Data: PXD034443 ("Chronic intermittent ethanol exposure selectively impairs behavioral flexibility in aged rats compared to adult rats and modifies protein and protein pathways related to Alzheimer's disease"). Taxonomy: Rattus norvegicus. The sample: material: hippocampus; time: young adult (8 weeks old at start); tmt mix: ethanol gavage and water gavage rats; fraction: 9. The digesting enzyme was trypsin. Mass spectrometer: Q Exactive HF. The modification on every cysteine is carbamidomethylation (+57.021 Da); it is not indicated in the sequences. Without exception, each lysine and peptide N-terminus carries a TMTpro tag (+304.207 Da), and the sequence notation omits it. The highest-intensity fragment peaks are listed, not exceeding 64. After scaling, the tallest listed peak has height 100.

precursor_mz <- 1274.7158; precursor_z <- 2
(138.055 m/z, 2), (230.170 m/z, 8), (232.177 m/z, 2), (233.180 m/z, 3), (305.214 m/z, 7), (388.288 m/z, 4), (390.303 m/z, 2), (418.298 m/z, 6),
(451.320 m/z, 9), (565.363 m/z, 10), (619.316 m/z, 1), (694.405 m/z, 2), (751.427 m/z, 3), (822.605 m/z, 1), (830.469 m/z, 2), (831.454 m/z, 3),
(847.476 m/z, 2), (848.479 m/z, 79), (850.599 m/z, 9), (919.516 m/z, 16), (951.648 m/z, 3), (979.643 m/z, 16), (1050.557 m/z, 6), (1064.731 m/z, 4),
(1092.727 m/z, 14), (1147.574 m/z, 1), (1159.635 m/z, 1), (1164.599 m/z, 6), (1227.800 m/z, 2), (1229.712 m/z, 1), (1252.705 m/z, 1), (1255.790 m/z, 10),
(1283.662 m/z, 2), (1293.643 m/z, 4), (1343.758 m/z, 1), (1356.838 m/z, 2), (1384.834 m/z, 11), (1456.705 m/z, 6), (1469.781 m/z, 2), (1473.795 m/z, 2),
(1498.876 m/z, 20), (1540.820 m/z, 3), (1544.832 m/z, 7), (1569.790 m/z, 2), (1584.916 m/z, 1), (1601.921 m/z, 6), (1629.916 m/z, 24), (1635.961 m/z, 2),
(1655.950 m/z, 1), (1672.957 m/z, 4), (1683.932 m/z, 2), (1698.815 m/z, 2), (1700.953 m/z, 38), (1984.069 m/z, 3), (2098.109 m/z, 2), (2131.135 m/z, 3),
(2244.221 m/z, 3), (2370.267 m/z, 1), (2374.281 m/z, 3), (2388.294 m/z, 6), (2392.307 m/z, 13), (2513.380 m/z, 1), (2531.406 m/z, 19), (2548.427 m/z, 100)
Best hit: LKEIYENMAPGENK
Estimated probability: 99%
Modified residues: only the fixed ones | Elemental formula: C95[13C]21H189N21[15N]6O33S | Calculated monoisotopic mass: 2547.4188 Da | Precursor mass error: -0.7 ppm | Cleavages seen: 13 of 13 | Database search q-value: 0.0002 | Protein match: 26S proteasome non-ATPase regulatory subunit 2 (Psmd2, Q4FZT9) | Location: 106-119 | Organism: Rattus norvegicus | Order taken from the database: none
Fragment ions: y1 (451.320); y2 (565.363); y3 (694.405); y4 (751.427); y5 (848.479); y6 (919.516); y7 (1050.557); y8 (1164.599); y9 (1293.643); y10 (1456.705); y11 (1569.790); y13 (2131.135); b1 (418.298); b2 (850.599); b3 (979.643); b4 (1092.727); b5 (1255.790); b6 (1384.834); b7 (1498.876); b8 (1629.916); b9 (1700.953); b12 (1984.069); b13 (2098.109); y5-H2O (830.469); y5-NH3 (831.454); y8-NH3 (1147.574); b9-NH3 (1683.932); a1 (390.303); a2 (822.605); a3 (951.648); a4 (1064.731); a5 (1227.800); a6 (1356.838); a8 (1601.921); a9 (1672.957); prec (2548.427); tag ion (305.214)